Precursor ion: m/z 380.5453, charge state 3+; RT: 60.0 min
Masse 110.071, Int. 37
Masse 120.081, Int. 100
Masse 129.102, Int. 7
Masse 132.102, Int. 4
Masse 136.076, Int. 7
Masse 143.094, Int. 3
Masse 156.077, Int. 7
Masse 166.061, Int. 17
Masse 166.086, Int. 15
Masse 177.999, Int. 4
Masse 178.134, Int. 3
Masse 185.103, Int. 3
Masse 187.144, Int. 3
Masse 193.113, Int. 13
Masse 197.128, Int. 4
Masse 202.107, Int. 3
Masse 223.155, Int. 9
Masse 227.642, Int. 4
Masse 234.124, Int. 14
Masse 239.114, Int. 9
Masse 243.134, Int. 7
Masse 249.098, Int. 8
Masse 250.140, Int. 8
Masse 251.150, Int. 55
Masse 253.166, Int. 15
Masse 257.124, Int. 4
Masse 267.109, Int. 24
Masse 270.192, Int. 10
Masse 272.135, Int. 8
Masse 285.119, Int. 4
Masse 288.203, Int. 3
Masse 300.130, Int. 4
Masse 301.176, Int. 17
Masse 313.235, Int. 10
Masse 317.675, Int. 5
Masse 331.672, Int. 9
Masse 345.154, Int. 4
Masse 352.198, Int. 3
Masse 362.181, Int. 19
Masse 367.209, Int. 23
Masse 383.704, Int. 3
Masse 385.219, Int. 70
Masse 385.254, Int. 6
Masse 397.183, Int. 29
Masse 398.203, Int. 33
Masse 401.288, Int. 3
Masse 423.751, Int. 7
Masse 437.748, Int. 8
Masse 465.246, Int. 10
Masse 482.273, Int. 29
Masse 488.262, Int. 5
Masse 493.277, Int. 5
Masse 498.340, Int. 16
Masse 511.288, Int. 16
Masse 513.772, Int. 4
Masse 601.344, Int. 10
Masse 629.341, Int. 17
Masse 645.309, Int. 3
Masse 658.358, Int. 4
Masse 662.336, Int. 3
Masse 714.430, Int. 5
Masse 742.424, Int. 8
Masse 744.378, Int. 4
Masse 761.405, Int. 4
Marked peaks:
- immonium F, 120.08
- b3, 385.22
- IH internal, 251.15
- immonium H, 110.07
- y3, 398.20
- b4, 482.27
- HE internal, 267.11
- b3-H2O, 367.21
- b5, 629.34
- y4, 511.29
- b2-NH3, 253.17
- b3^2, 193.11
- a5, 601.34
- b2, 270.19
- b4-NH3, 465.25
- IH-CO internal, 223.16
- HE-CO internal, 239.11
- RD internal, 272.14
- HE-H2O internal, 249.10
- b6, 742.42
- y2-H2O, 243.13
- y4-H2O, 493.28
- a6, 714.43
- y5, 658.36
- y1, 132.10
- y8^2, 513.77
Best hit: IRDPFIHEI (prob. 0.99)
Modified residues: none | Explained intensity: 66% | Order not shown by the fragments: H7-E8

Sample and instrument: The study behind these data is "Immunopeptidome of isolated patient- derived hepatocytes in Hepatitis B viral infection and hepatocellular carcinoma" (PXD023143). The sample was taken from Homo sapiens. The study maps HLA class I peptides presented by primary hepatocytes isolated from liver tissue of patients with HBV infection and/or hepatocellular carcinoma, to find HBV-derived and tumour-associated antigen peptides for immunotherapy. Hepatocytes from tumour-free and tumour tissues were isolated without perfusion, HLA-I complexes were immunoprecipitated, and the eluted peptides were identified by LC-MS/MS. Recorded for this sample: extract: HLA-I bound peptides (immunoprecipitation). The peptides under study were measured in the absence of a protease digestion step. Recorded with HCD fragmentation (instrument: Orbitrap Fusion Lumos).